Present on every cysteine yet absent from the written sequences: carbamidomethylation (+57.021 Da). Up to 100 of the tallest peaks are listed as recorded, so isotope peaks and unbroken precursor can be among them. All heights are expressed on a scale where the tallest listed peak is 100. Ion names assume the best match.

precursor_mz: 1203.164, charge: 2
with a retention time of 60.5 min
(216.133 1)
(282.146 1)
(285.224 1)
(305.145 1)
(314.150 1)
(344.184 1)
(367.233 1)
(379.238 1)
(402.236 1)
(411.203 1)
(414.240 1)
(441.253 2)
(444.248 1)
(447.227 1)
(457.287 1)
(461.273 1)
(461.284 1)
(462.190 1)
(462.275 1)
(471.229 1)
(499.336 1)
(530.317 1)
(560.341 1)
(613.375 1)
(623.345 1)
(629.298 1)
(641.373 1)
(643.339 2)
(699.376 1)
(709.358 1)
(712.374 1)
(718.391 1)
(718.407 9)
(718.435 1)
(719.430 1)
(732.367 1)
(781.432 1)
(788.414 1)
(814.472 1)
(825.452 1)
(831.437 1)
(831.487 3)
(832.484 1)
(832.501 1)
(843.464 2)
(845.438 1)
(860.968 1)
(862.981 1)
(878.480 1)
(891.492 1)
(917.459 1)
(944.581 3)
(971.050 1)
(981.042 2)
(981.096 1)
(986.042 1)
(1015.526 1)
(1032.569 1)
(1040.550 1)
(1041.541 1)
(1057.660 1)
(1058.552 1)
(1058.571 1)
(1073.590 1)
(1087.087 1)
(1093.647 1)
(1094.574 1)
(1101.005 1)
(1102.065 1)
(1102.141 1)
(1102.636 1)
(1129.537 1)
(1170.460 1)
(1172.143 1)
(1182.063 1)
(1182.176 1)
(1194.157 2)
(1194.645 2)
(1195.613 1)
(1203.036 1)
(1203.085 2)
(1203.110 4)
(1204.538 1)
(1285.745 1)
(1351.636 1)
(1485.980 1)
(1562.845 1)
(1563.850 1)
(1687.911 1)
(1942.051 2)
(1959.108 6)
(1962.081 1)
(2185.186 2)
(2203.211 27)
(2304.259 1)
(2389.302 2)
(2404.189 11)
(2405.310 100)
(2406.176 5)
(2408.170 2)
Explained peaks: 461.273 -> y4 | 560.341 -> y5 | 718.407 -> y7 | 831.487 -> y8 | 944.581 -> y9 | 1057.660 -> y10 | 1285.745 -> y12 | 1562.845 -> y14 | 1959.108 -> y18 | 2203.211 -> y20 | 2304.259 -> y21 | 447.227 -> b4 | 643.339 -> b6 | 843.464 -> b8 | 1687.911 -> b15 | 216.133 -> y2-H2O | 444.248 -> y4-NH3 | 814.472 -> y8-NH3 | 1942.051 -> y18-NH3 | 971.050 -> y18-H2O(2+) | 2185.186 -> y20-H2O | 282.146 -> b3-H2O | 712.374 -> b7-H2O | 825.452 -> b8-H2O | 1194.157 -> p-H2O(2+) | 1194.645 -> p-NH3(2+) | 2405.310 -> p | 832.484 -> y8 iso1 | 1563.850 -> y14 iso1
Matches:
1) TTPFPVSIYNNNILIGTVNISK (confidence 90%)
PTMs: none
Molecular formula: C110H177N27O33
Matched intensity: 73%
Bond coverage: 12 of 21
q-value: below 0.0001
Protein: Gliding motility protein (D1632_17910, A0A3M7L619)
Protein positions: 50-71
Species: Chryseobacterium nematophagum
Stretches of unproven order: P3-F4, P5-V6, S7-I8, Y9-N10, G16-T17, N19-K22

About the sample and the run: Sample origin: Chryseobacterium nematophagum. Conditions of this sample: material: culture supernatant (secreted proteins); genotype: wild type; time: overnight culture; extract: TCA precipitation. Digestion protease: trypsin. The experiment used timsTOF HT as its mass spectrometer.